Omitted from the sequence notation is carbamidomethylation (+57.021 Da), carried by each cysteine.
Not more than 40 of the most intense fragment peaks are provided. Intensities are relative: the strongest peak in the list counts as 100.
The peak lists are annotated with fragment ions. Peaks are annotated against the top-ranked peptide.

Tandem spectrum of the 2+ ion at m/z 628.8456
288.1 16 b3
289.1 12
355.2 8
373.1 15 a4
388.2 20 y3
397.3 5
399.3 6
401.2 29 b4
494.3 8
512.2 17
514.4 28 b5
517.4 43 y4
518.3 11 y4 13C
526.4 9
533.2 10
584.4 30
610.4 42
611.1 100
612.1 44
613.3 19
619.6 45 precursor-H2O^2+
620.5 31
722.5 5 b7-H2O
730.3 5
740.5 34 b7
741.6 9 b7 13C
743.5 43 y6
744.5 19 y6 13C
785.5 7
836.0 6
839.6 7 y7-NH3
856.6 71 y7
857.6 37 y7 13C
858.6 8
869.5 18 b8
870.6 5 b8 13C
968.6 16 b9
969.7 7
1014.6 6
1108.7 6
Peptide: DDGILLLEVNR
Posterior probability: 95%
Molecular formula: C54H93N15O19
Theoretical neutral mass: 1255.6772 Da
Precursor error: -0.5 ppm
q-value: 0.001
Neutral mass: 1255.677 Da

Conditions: Sample organism: Populus tremula x Populus alba. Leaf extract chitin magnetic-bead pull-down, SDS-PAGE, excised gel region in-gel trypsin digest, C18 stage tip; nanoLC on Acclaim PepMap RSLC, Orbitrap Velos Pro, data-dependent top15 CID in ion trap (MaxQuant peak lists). Experimental condition: strain: INRA 717-1B4; material: leaf; extract: chitin bead affinity pull-down, SDS-PAGE gel slice in-gel tryptic digest. The proteins had been digested by trypsin. Tandem mass spectra were obtained on LTQ Orbitrap Velos. Low-resolution MS/MS; allow 0.5 m/z on fragment masses.